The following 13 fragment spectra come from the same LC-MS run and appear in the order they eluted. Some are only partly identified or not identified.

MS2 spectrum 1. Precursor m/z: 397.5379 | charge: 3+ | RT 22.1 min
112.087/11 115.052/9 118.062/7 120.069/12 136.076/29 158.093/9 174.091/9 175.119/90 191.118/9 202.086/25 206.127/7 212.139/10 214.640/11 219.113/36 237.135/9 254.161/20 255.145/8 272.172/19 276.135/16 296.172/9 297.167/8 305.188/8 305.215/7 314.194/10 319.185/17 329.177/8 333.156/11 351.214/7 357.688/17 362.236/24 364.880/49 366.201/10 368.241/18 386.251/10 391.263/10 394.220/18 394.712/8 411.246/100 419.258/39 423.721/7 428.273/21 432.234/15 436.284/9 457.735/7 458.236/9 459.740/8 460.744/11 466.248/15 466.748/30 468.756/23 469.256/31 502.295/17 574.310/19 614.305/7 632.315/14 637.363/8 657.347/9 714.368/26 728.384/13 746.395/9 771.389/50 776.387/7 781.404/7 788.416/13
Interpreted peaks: 175.119 (y1 +R) | 428.273 (y3 +PR) | 214.640 (y3^2) | 296.172 (y4^2 +Y) | 362.236 (b1 +(+304.21)-G) | 419.258 (b2 +G) | 158.093 (y1-NH3) | 314.194 (y2-NH3) | 411.246 (y3-NH3) | 206.127 (y3-NH3^2) | 574.310 (y4-NH3) | 366.201 (y6-H3PO4^2) | 502.295 (b3-H3PO4) | 391.263 (a2) | 364.880 (precursor-H3PO4^3) | 254.161 (internal-PR) | 112.087 (imm R-NH3) | 136.076 (imm Y) | 305.215 (whole tag)
Proposed sequence: (+304.21)-GGT(+79.97)YPRR (confidence 99%)
Intensity explained: 44%
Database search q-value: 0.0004
Observed mass: 1189.592 Da

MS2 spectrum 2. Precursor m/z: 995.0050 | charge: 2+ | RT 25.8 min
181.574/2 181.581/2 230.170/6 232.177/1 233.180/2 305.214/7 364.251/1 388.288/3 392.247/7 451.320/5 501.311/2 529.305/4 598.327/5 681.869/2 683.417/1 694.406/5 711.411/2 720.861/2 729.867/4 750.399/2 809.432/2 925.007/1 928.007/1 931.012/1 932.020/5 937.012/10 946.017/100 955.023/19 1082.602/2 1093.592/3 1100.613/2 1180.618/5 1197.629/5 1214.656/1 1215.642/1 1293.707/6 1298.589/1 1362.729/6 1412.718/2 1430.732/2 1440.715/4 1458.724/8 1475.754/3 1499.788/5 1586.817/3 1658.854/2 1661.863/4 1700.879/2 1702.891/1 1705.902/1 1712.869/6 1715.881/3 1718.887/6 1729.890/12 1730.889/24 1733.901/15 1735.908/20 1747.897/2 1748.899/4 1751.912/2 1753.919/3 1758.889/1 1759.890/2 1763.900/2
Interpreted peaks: 451.320 (y1 +K(+304.21)) | 694.406 (y3 +NE) | 809.432 (y4 +D) | 1093.592 (y7 +GAR) | 1180.618 (y8 +S) | 1293.707 (y9 +L) | 392.247 (b1 +(+304.21)-S) | 529.305 (b2 +H) | 1362.729 (y10-H3PO4) | 681.869 (y10-H3PO4^2) | 1499.788 (y11-H3PO4) | 750.399 (y11-H3PO4^2) | 598.327 (b3-H3PO4) | 711.411 (b4-H3PO4) | 1082.602 (b8-H3PO4) | 1197.629 (b9-H3PO4) | 1440.715 (b11-H3PO4) | 720.861 (b11-H3PO4^2) | 364.251 (a1) | 501.311 (a2) | 946.017 (precursor-H3PO4^2) | 305.214 (whole tag)
Proposed sequence: (+304.21)-SHS(+79.97)LSGARDNEK(+304.21) (confidence 99%)
Intensity explained: 48%
Observed mass: 1987.995 Da

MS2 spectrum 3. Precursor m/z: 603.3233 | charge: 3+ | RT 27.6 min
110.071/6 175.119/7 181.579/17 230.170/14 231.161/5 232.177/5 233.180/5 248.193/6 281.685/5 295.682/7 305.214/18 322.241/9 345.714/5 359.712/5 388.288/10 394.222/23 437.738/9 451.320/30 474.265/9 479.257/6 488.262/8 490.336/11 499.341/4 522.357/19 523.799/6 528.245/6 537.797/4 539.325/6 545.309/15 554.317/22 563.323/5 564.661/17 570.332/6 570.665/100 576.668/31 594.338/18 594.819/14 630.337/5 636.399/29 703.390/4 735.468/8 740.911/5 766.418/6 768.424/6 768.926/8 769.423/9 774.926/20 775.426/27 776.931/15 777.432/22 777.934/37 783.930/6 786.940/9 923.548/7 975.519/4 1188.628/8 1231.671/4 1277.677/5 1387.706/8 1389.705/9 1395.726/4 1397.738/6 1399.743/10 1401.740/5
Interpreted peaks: 451.320 (y1 +K(+304.21)) | 522.357 (y2 +A) | 636.399 (y3 +N) | 735.468 (y4 +V) | 923.548 (y6 +ST) | 231.161 (b1^2 +(+304.21)-R) | 295.682 (b2^2 +E) | 359.712 (b3^2 +Q) | 394.222 (b4-H3PO4^2) | 437.738 (b5-H3PO4^2) | 975.519 (b6-H3PO4) | 488.262 (b6-H3PO4^2) | 528.245 (b6-H2O^2) | 537.797 (b7-H3PO4^2) | 1188.628 (b8-H3PO4) | 594.819 (b8-H3PO4^2) | 630.337 (b9-H3PO4^2) | 570.665 (precursor-H3PO4^3) | 305.214 (whole tag)
Proposed sequence: (+304.21)-REQS(+79.97)STVNAK(+304.21) (confidence 99%)
Intensity explained: 39%
Observed mass: 1806.948 Da

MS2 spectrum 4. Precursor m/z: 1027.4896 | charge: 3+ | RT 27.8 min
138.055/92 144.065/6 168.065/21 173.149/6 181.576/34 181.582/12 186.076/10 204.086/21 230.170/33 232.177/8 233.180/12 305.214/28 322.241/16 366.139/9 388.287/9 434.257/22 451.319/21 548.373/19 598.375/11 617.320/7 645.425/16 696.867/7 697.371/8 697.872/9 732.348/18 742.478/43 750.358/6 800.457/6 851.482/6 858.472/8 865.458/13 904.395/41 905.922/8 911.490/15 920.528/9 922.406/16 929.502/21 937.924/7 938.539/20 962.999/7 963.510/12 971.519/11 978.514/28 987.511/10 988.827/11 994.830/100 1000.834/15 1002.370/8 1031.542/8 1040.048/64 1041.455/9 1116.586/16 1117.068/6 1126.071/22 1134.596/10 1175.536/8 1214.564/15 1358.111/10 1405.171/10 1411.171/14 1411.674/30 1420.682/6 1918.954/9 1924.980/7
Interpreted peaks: 451.319 (y1 +K(+304.21)) | 858.472 (y10^2) | 971.519 (y12^2 +PE) | 1040.048 (y13^2 +H) | 1126.071 (y15^2 +GD) | 434.257 (b1 +(+304.21)-E) | 1002.370 (b7) | 962.999 (y12-NH3^2) | 1031.542 (y13-NH3^2) | 1117.068 (y15-H2O^2) | 617.320 (b4-H3PO4) | 732.348 (b5-H3PO4) | 904.395 (b7-H3PO4) | 1041.455 (b8-H3PO4) | 994.830 (precursor-H3PO4^3) | 305.214 (whole tag)
Proposed sequence: (+304.21)-EGGS(+79.97)DGDHPEREGGEGC(+57.02)SK(+304.21)K(+304.21) (confidence 90%)
Intensity explained: 34%
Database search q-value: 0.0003
Observed mass: 3079.447 Da

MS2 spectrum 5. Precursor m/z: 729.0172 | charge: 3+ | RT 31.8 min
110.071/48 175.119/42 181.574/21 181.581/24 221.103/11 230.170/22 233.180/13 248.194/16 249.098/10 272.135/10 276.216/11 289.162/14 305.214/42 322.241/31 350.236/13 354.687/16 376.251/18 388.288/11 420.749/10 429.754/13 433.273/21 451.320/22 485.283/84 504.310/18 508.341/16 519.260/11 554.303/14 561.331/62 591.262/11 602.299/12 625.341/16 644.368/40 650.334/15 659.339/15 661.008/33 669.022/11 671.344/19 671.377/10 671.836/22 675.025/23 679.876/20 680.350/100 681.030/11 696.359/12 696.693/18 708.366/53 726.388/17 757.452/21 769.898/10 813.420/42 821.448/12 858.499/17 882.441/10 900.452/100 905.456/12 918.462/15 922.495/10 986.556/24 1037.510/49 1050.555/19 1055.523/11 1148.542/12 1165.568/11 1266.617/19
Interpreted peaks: 175.119 (y1 +R) | 289.162 (y2 +N) | 485.283 (y4 +PV) | 376.251 (b1 +(+304.21)-A) | 433.273 (b2 +G) | 504.310 (b3 +A) | 561.331 (b4 +G) | 708.366 (b5 +M(+15.99)) | 821.448 (b6 +I) | 922.495 (b7 +T) | 1050.555 (b8 +Q) | 272.135 (y2-NH3) | 554.303 (y5-H3PO4) | 625.341 (y6-H3PO4) | 726.388 (y7-H3PO4) | 813.420 (y8-H3PO4) | 900.452 (y9-H3PO4) | 1037.510 (y10-H3PO4) | 519.260 (y10-H3PO4^2) | 1165.568 (y11-H3PO4) | 1266.617 (y12-H3PO4) | 644.368 (b5-CH4SO) | 757.452 (b6-CH4SO) | 858.499 (b7-CH4SO) | 986.556 (b8-CH4SO) | 696.359 (precursor-H3PO4^3) | 110.071 (imm H) | 305.214 (whole tag) | 696.693 (precursor-H3PO4^3+i)
Proposed sequence: (+304.21)-AGAGM(+15.99)ITQHSSTAS(+79.97)PVNR (confidence 99%)
Intensity explained: 58%
Observed mass: 2184.030 Da

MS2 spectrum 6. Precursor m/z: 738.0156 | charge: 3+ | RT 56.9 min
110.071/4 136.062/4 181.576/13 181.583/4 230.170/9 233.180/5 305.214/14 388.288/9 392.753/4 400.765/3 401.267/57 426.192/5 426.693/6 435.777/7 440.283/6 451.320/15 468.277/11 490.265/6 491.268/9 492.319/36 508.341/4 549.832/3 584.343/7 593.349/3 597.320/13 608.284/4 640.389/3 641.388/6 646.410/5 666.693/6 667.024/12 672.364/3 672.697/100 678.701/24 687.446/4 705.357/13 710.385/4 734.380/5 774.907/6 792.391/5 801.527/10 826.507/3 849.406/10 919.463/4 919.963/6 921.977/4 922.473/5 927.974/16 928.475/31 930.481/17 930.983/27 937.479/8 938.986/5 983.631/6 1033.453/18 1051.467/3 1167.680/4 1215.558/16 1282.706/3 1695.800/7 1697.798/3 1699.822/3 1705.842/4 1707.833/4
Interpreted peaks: 451.320 (y1 +K(+304.21)) | 801.527 (y4 +PPR) | 401.267 (y4^2) | 468.277 (b1 +(+304.21)-Y) | 597.320 (b2 +E) | 734.380 (b3 +H) | 849.406 (b4 +D) | 687.446 (y3-NH3) | 392.753 (y4-NH3^2) | 435.777 (y5-H3PO4^2) | 983.631 (y6-H3PO4) | 492.319 (y6-H3PO4^2) | 549.832 (y7-H3PO4^2) | 1033.453 (b6-H3PO4) | 440.283 (a1) | 705.357 (precursor-H3PO4^3) | 110.071 (imm H) | 305.214 (whole tag)
Proposed sequence: (+304.21)-YEHDS(+79.97)DLS(+79.97)PPRK(+304.21) (confidence 99%)
Intensity explained: 35%
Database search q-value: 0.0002
Observed mass: 2211.025 Da

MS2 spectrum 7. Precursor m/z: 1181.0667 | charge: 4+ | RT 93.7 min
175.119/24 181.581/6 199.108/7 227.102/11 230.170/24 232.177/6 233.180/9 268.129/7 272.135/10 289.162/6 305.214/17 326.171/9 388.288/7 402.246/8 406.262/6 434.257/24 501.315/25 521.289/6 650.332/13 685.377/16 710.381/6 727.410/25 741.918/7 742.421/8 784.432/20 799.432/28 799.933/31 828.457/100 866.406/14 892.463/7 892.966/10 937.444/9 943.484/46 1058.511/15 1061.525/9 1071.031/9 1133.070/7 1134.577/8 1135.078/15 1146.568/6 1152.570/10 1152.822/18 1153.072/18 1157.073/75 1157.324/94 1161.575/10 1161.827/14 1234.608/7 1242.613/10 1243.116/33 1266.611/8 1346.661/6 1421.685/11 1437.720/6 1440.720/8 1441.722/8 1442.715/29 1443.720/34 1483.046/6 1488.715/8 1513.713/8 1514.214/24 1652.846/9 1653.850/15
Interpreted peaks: 175.119 (y1 +R) | 289.162 (y2 +N) | 402.246 (y3 +L) | 501.315 (y4 +V) | 727.410 (y6 +PE) | 828.457 (y7 +T) | 943.484 (y8 +D) | 1058.511 (y9 +D) | 1442.715 (y13) | 1652.846 (y15 +PL) | 1134.577 (y21^2) | 1242.613 (y23^2 +SE) | 434.257 (b1 +(+304.21)-E) | 521.289 (b2 +S) | 650.332 (b3 +E) | 866.406 (b5 +SE) | 937.444 (b6 +A) | 685.377 (b7^2 +K(+304.21)) | 741.918 (b8^2 +L) | 799.432 (b9^2 +D) | 892.463 (b11^2 +GE) | 272.135 (y2-NH3) | 710.381 (y6-NH3) | 1513.713 (y29-H3PO4^2) | 406.262 (a1) | 199.108 (internal-PT) | 227.102 (internal-PE) | 326.171 (internal-PEV) | 305.214 (whole tag) | 742.421 (b8^2+i) | 799.933 (b9^2+i) | 892.966 (b11^2+i) | 1135.078 (y21^2+i) | 1443.720 (y13+i) | 1514.214 (y29-H3PO4^2+i) | 1653.850 (y15+i)
Proposed sequence: (+304.21)-ESESEAK(+304.21)LDGETAS(+79.97)DSESRAETAPLPTSVDDTPEVLNR (confidence 55%); or (+304.21)-ESESEAK(+304.21)LDGET(+79.97)ASDSESRAETAPLPTSVDDTPEVLNR (confidence 30%); or (+304.21)-ESESEAK(+304.21)LDGETASDS(+79.97)ESRAETAPLPTSVDDTPEVLNR (confidence 5%)
Observed mass: 4720.238 Da

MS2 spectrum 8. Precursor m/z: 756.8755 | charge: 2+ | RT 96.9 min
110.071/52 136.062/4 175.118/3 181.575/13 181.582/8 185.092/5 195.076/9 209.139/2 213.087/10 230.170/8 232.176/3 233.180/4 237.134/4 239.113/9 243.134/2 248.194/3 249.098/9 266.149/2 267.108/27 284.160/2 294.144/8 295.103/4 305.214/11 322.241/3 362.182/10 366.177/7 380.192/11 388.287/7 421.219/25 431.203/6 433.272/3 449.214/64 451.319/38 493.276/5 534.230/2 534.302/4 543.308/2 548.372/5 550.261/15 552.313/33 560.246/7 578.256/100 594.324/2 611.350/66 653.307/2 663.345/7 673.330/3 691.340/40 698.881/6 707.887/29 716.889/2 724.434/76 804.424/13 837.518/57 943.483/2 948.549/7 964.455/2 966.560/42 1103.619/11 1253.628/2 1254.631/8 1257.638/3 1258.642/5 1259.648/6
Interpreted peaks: 451.319 (y1 +K(+304.21)) | 611.350 (y2 +C(+57.02)) | 724.434 (y3 +L) | 837.518 (y4 +I) | 966.560 (y5 +E) | 1103.619 (y6 +H) | 552.313 (y6^2) | 594.324 (y2-NH3) | 948.549 (y5-H2O) | 543.308 (y6-H2O^2) | 213.087 (b2-H3PO4) | 449.214 (b4-H3PO4) | 578.256 (b5-H3PO4) | 691.340 (b6-H3PO4) | 804.424 (b7-H3PO4) | 964.455 (b8-H3PO4) | 707.887 (precursor-H3PO4^2) | 209.139 (internal-VH-CO) | 237.134 (internal-VH) | 239.113 (internal-HE-CO) | 243.134 (internal-EI) | 249.098 (internal-HE-H2O) | 267.108 (internal-HE) | 362.182 (internal-HEI-H2O) | 366.177 (internal-VHE) | 380.192 (internal-HEI) | 493.276 (internal-HEIL) | 110.071 (imm H) | 305.214 (whole tag)
Proposed sequence: (+42.01)-S(+79.97)TVHEILC(+57.02)K(+304.21) (confidence 85%); or (+42.01)-ST(+79.97)VHEILC(+57.02)K(+304.21) (confidence 15%)
Intensity explained: 79%
Observed mass: 1511.736 Da

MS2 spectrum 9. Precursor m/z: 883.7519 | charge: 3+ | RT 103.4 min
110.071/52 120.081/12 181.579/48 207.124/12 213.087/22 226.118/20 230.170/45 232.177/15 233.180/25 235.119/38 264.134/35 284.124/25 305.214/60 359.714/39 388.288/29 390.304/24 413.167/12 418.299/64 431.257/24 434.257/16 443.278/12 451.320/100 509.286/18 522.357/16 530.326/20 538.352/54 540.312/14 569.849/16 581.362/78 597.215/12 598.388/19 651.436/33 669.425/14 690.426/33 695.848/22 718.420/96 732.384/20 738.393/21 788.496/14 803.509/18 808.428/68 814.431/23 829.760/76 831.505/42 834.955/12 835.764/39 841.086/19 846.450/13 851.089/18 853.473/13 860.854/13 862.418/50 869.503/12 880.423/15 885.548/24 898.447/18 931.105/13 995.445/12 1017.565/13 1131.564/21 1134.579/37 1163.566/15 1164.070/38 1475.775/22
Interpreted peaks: 451.320 (y1 +K(+304.21)) | 522.357 (y2 +A) | 669.425 (y3 +F) | 869.503 (y5 +EA) | 569.849 (y7^2 +LR) | 431.257 (b2-H3PO4) | 530.326 (b3-H3PO4) | 732.384 (b5-H3PO4) | 851.089 (precursor-H3PO4^3) | 862.418 (precursor-CH4SO^3) | 120.081 (imm F) | 305.214 (whole tag)
Proposed sequence: (+304.21)-GS(+79.97)VSDEEM(+15.99)M(+15.99)ELREAFAK(+304.21) (confidence 85%); or (+304.21)-GSVS(+79.97)DEEM(+15.99)M(+15.99)ELREAFAK(+304.21) (confidence 5%)
Intensity explained: 19%
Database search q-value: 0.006
Observed mass: 2648.234 Da

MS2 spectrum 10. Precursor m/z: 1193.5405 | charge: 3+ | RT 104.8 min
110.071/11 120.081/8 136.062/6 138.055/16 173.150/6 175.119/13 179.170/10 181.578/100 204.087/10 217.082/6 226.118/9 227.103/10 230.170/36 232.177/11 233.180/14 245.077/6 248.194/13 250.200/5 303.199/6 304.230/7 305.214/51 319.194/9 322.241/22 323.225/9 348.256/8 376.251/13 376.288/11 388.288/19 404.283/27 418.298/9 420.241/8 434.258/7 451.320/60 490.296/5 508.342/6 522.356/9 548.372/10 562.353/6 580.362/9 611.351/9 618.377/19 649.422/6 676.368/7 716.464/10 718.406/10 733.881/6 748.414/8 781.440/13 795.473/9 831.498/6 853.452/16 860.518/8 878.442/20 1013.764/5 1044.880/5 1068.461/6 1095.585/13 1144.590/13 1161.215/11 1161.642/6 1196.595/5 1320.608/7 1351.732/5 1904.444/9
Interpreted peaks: 451.320 (y1 +K(+304.21)) | 522.356 (y2 +A) | 716.464 (y4 +PP) | 860.518 (y6 +SG) | 1351.732 (y10) | 676.368 (y10^2) | 733.881 (y11^2 +D) | 404.283 (b1 +(+304.21)-V) | 618.377 (b3 +VD) | 781.440 (b4 +Y) | 376.288 (a1) | 120.081 (imm F) | 305.214 (whole tag)
Proposed sequence: (+304.21)-VVDYS(+79.97)QFQESDDADEDYGRDSGPPAK(+304.21) (confidence 80%); or (+304.21)-VVDYSQFQES(+79.97)DDADEDYGRDSGPPAK(+304.21) (confidence 5%)
Observed mass: 3577.600 Da

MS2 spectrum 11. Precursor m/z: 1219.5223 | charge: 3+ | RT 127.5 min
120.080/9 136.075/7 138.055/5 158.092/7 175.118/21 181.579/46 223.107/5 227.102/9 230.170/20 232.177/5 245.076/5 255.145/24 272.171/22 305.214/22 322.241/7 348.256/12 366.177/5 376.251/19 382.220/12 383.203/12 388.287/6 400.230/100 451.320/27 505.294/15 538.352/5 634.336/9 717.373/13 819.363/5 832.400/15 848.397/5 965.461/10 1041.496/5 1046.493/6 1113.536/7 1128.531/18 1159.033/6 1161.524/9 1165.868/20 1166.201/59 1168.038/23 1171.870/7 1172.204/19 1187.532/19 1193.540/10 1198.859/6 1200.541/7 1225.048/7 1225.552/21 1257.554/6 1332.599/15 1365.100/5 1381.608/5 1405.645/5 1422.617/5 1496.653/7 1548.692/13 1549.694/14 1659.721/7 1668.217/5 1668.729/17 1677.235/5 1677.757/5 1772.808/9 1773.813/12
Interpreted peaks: 175.118 (y1 +R) | 272.171 (y2 +P) | 400.230 (y3 +Q) | 1041.496 (y8) | 1128.531 (y9 +S) | 376.251 (b1 +(+304.21)-A) | 505.294 (b2 +E) | 634.336 (b3 +E) | 158.092 (y1-NH3) | 255.145 (y2-NH3) | 382.220 (y3-H2O) | 383.203 (y3-NH3) | 1772.808 (y15-CH4SO) | 717.373 (b4-H3PO4) | 832.400 (b5-H3PO4) | 1046.493 (b7-H3PO4) | 1161.524 (b8-H3PO4) | 348.256 (a1) | 120.080 (imm F) | 136.075 (imm Y) | 305.214 (whole tag) | 1773.813 (y15-CH4SO+i)
Proposed sequence: (+304.21)-AEET(+79.97)DVDDEFERPTM(+15.99)SFESYLSYDQPR (confidence 99%)
Intensity explained: 44%
Observed mass: 3655.545 Da

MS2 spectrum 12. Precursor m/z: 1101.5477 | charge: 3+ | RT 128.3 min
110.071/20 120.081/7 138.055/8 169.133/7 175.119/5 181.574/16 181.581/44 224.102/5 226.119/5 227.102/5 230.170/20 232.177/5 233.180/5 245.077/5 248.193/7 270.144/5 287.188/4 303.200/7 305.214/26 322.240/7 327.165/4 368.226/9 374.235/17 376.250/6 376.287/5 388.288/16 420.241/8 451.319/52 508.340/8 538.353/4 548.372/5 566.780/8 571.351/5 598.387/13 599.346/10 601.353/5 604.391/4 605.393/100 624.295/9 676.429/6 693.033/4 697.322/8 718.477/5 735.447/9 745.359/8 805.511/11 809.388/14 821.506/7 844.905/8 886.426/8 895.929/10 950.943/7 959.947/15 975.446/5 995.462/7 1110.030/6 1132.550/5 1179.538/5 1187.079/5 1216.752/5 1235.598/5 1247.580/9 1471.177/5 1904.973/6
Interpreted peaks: 451.319 (y1 +K(+304.21)) | 508.340 (y2 +G) | 605.393 (y3 +P) | 303.200 (y3^2) | 718.477 (y4 +L) | 805.511 (y5 +S) | 420.241 (b1 +(+304.21)-D) | 1132.550 (b8) | 566.780 (b8^2) | 1247.580 (b9 +D) | 624.295 (b9^2) | 745.359 (b11^2 +LE) | 809.388 (b12^2 +Q) | 844.905 (b13^2 +A) | 959.947 (b15^2 +TE) | 995.462 (b16^2 +A) | 886.426 (b14-H2O^2) | 950.943 (b15-H2O^2) | 245.077 (internal-ED) | 305.214 (whole tag)
Proposed sequence: (+304.21)-DRPGTGEDDLEQATEALDS(+79.97)ISLPGK(+304.21) (confidence 80%); or (+304.21)-DRPGTGEDDLEQAT(+79.97)EALDSISLPGK(+304.21) (confidence 15%)
Observed mass: 3301.621 Da

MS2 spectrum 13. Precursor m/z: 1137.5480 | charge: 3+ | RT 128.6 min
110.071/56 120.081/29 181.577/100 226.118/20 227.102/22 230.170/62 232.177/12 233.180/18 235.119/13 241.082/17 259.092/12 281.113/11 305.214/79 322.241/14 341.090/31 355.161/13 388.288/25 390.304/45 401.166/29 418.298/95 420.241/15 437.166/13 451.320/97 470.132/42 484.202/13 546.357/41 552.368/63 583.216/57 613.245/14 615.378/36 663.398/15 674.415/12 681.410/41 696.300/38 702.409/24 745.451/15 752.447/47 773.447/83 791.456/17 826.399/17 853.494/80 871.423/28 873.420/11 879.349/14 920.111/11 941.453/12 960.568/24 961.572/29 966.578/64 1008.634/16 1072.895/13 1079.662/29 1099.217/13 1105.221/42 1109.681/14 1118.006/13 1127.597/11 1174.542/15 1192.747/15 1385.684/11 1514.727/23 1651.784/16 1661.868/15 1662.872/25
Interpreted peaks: 451.320 (y1 +K(+304.21)) | 552.368 (y2 +T) | 681.410 (y3 +E) | 752.447 (y4 +A) | 853.494 (y5 +T) | 966.578 (y6 +L) | 1079.662 (y7 +L) | 1192.747 (y8 +L) | 1661.868 (y11 +PY(+79.97)E) | 418.298 (b1 +(+304.21)-I) | 546.357 (b2 +Q) | 871.423 (b5 +S(+79.97)SA) | 663.398 (y3-H2O) | 615.378 (b3-H3PO4) | 702.409 (b4-H3PO4) | 773.447 (b5-H3PO4) | 1127.597 (b8-H3PO4) | 1385.684 (b10-H3PO4) | 1514.727 (b11-H3PO4) | 1651.784 (b12-H3PO4) | 826.399 (b12-H3PO4^2) | 390.304 (a1) | 226.118 (internal-PQ) | 235.119 (internal-HP) | 241.082 (internal-EE-H2O) | 259.092 (internal-EE) | 341.090 (internal-PY(+79.97)) | 355.161 (internal-PQE) | 470.132 (internal-PY(+79.97)E) | 484.202 (internal-PQEE) | 583.216 (internal-PY(+79.97)EL) | 613.245 (internal-PQEEE) | 696.300 (internal-PY(+79.97)ELL) | 110.071 (imm H) | 305.214 (whole tag) | 1662.872 (y11+i)
Proposed sequence: (+304.21)-IQS(+79.97)SAPQEEEEHPY(+79.97)ELLLTAETK(+304.21) (confidence 55%); or (+304.21)-IQSS(+79.97)APQEEEEHPY(+79.97)ELLLTAETK(+304.21) (confidence 45%)
Observed mass: 3409.622 Da

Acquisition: The specimen is from Mus musculus. The study asks how the Parkinson's disease-linked LRRK2 G2019S variant, and a kinase-dead D1994A mutant, change LRRK2 substrate phosphorylation in mouse bone marrow-derived macrophages after lysosomal damage. Wild-type and mutant macrophages, untreated or treated with LLOMe, were compared by TMTpro 16-plex proteomics and phosphoproteomics with four replicates per condition. Recorded for this sample: material: bone marrow-derived macrophages. enzyme=trypsin. For these measurements the instrument was Orbitrap Eclipse and fragmentation was done by HCD.